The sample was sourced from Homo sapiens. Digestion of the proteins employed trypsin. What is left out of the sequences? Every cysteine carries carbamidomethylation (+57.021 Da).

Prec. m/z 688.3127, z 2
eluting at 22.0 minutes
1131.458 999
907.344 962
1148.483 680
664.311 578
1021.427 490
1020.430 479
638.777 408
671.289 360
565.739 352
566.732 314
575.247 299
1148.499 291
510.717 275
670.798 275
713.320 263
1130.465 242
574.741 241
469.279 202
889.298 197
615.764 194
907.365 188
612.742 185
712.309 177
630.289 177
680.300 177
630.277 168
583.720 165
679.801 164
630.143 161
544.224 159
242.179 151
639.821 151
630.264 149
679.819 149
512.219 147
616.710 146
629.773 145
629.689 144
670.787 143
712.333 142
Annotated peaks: 664.31 = y6, 907.34 = y7 +Y(+79.97), 1020.43 = y8 +I, 510.72 = y8 2+, 1148.48 = y9 +Q, 574.74 = y9 2+, 638.78 = y10 2+ +Q, 469.28 = b4, 712.31 = b5 +Y(+79.97), 1130.47 = y9-H2O, 1131.46 = y9-NH3, 565.74 = y9-H2O 2+, 629.77 = y10-H2O 2+, 630.26 = y10-NH3 2+, 679.80 = p-NH3 2+, 575.25 = y9 2+ iso1, 630.28 = y10-H2O 2+ iso1, 680.30 = p-NH3 2+ iso1, 1021.43 = y8 iso1
Candidate sequences:
- VQQIY(+79.97)SDSDLK (firm)
Modifications: phosphorylation on Y5
Chemical formula: C56H91N14O24P
Calculated monoisotopic mass: 1374.6068 Da
Mass error: +2.9 ppm
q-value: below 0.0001
Source protein: E3 ubiquitin-protein ligase MIB1 (MIB1, Q86YT6)
Taxon: Homo sapiens
Stretches of unproven order: S6-K11